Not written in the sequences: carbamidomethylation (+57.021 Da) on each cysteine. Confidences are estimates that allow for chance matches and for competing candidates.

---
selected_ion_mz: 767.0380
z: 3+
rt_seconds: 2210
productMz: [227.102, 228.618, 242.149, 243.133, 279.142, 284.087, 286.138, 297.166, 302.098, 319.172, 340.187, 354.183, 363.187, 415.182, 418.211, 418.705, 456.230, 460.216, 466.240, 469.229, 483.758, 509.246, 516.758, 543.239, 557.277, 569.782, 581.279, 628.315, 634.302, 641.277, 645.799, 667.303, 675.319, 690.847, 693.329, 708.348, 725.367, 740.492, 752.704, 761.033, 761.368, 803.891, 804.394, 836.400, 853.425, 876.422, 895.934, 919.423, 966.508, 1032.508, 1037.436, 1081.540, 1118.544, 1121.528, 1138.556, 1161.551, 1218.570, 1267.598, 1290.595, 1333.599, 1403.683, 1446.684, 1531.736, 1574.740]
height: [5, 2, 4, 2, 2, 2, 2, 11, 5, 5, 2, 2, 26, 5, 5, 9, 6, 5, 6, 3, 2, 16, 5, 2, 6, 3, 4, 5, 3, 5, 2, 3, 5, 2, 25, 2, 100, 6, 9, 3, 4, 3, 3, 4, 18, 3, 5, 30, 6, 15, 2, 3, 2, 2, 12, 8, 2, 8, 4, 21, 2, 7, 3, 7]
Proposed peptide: (+43.01)-PRPDPSPEIEGDLQPATHGSR (firm)
PTMs: carbamylation on the N-terminus
Formula: C96H151N31O35
Monoisotopic mass: 2298.0989 Da
Precursor mass error: -2.9 ppm
Share of listed intensity explained: 93%
Backbone bonds with an ion: 14 of 20
Species: Homo sapiens
Measured neutral mass: 2298.092 Da
Marked peaks:
319.172 y3
456.230 y4
228.618 y4^2
557.277 y5
279.142 y5^2
628.315 y6
725.367 y7
363.187 y7^2
853.425 y8
966.508 y9
483.758 y9^2
1081.540 y10
1138.556 y11
569.782 y11^2
1267.598 y12
634.302 y12^2
690.847 y13^2
803.891 y15^2
895.934 y17^2
297.166 b2
509.246 b4
693.329 b6
919.423 b8
460.216 b8^2
1032.508 b9
516.758 b9^2
1161.551 b10
581.279 b10^2
1218.570 b11
1333.599 b12
667.303 b12^2
1446.684 b13
1574.740 b14
836.400 b15^2
354.183 y7-H2O^2
418.211 y8-H2O^2
418.705 y8-NH3^2
1121.528 y11-NH3
675.319 b6-H2O
761.033 prec-H2O^3
761.368 prec-NH3^3
227.102 int PE
242.149 int LQ
243.133 int EI
284.087 int EGD-H2O
286.138 int GDL
302.098 int EGD
340.187 int PEI
415.182 int IEGD
466.240 int RPDP
469.229 int PEIE
641.277 int PEIEGD
804.394 y15^2+i

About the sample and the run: Sample: Homo sapiens. Conditions of this sample: strain: BT-474; material: cultured breast cancer cells; extract: full proteome, hydrophilic strong anion exchange fractionation; fraction: 10. Protease for the digest: trypsin. MS/MS fragmentation: HCD.